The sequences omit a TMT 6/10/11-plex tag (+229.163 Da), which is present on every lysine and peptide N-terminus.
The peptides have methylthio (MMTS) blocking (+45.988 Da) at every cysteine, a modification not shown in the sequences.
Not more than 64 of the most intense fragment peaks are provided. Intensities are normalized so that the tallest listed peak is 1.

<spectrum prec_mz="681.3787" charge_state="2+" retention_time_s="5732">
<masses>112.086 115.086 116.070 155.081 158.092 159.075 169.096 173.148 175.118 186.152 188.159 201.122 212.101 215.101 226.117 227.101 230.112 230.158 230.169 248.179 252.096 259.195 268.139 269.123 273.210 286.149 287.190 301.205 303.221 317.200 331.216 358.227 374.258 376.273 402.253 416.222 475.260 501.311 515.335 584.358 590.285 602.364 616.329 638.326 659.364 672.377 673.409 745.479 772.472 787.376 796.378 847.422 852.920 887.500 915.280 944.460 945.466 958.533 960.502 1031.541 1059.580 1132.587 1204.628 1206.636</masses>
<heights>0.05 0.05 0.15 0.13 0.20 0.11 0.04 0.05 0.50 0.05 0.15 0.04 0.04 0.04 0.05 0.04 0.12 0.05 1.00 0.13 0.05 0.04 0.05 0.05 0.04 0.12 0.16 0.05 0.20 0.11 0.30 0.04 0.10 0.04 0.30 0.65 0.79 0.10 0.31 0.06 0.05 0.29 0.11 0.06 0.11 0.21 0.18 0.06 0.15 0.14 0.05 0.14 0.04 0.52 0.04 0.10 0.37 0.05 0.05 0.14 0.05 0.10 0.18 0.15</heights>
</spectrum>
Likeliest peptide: TALSAVDATQR
Match confidence: near certain
Other contenders: none
Modified residues: only the fixed ones; Elemental formula: C54[13C]4H101N16[15N]O20; Error: -6.2 ppm; Cleavages seen: 10 of 10; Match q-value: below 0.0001; Source protein: DNA-directed RNA polymerase I subunit RPA1 (Polr1a, O54889); Neutral mass: 1360.743 Da; Order taken from the database: none
Ions assigned: 175.12: y1 +R, 475.26: y4 +ATQ, 590.29: y5 +D, 847.42: y8 +SAV, 960.50: y9 +L, 1031.54: y10 +A, 331.22: b1 +T, 402.25: b2 +A, 515.34: b3 +L, 602.36: b4 +S, 673.41: b5 +A, 772.47: b6 +V, 887.50: b7 +D, 958.53: b8 +A, 1059.58: b9 +T, 158.09: y1-NH3, 286.15: y2-NH3, 584.36: b4-H2O, 303.22: a1, 374.26: a2, 672.38: precursor-H2O++, 159.08: internal SA, 201.12: internal LS, 212.10: internal TQ-H2O, 215.10: internal VD, 230.11: internal TQ, 112.09: immonium R-NH3, 230.17: tag ion

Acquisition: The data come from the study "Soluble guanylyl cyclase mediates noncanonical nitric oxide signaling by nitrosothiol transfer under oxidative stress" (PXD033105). The study's record names Mus musculus and Rattus norvegicus. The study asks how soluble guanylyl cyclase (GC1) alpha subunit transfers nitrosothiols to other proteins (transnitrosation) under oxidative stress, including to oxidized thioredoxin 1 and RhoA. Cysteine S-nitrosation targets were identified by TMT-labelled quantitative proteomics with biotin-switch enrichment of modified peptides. Digestion was done with trypsin. Instrument for these spectra: Q Exactive HF.